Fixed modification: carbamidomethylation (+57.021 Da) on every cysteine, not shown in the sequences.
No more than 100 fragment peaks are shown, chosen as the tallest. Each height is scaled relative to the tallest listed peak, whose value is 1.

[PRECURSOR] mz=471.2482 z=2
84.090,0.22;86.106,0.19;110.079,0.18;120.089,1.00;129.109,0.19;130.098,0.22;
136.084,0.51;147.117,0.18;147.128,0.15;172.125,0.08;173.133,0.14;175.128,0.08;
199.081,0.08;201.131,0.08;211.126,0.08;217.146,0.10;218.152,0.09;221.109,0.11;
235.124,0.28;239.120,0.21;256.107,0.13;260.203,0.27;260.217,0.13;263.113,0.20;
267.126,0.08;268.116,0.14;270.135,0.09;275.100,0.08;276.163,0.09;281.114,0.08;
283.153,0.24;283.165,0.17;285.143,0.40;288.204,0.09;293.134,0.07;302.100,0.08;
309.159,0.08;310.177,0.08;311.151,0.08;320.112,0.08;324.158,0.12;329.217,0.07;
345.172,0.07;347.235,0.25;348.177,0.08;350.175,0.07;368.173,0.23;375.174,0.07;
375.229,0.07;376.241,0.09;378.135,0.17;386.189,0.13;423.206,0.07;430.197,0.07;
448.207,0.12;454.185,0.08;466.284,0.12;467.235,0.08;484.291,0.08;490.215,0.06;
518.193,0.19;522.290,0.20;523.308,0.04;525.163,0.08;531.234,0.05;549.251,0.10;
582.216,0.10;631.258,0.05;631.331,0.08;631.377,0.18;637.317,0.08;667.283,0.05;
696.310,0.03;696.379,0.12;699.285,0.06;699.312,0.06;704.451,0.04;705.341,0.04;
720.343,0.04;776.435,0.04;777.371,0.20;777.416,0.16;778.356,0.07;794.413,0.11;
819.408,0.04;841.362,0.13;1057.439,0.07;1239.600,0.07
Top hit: FYFHTVK
Estimated probability: 90%
Competing matches: n/a
Modified residues: none; Error: +1.2 ppm; Share of listed intensity explained: 8%; Species: Helicobacter pylori; Order not fixed by the main ion series: Y2-F3, V6-K7
Ions assigned: y3 347.235; y4 484.291; y6 794.413; b5 696.310; y3-H2O 329.217; y4-H2O 466.284; b2-H2O 293.134; b6-H2O 777.371

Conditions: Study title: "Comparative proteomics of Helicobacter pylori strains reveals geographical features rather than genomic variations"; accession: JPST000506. Cleaved with trypsin.